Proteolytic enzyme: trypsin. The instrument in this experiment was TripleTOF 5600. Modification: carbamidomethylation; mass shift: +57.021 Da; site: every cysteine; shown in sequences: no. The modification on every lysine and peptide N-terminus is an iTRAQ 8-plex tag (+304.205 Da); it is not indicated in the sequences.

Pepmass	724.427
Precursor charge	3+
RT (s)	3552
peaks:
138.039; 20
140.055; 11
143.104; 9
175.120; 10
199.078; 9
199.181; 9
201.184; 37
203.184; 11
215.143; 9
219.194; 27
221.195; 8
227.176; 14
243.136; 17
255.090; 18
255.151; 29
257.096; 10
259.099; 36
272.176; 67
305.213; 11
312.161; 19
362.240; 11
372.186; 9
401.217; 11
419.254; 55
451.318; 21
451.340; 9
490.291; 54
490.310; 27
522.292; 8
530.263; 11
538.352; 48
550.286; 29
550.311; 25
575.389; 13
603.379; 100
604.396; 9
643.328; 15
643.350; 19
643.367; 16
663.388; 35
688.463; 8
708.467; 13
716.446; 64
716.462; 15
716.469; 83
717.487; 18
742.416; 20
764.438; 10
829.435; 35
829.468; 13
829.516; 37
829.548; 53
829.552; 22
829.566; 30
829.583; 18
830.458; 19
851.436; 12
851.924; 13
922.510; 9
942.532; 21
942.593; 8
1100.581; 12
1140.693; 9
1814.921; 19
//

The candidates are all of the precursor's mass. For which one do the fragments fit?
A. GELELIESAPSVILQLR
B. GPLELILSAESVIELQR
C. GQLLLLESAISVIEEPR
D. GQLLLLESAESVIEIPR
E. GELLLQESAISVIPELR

C, GQLLLLESAISVIEEPR. The matched b and y ions number 3 for A, 2 for B, 14 for C, 9 for D and 2 for E.

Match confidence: very strong, 99%
Matched peaks:
175.120	y(1)
255.151	y(2)-NH3
272.176	y(2)
305.213	cleaved tag
362.240	b(1)
401.217	y(3)
490.291	b(2)
530.263	y(4)
575.389	a(3)
603.379	b(3)
643.350	y(5)
716.462	b(4)
742.416	y(6)
829.435	y(7)
829.548	b(5)
942.532	y(8)
1100.581	y(10)
1140.693	b(8)-H2O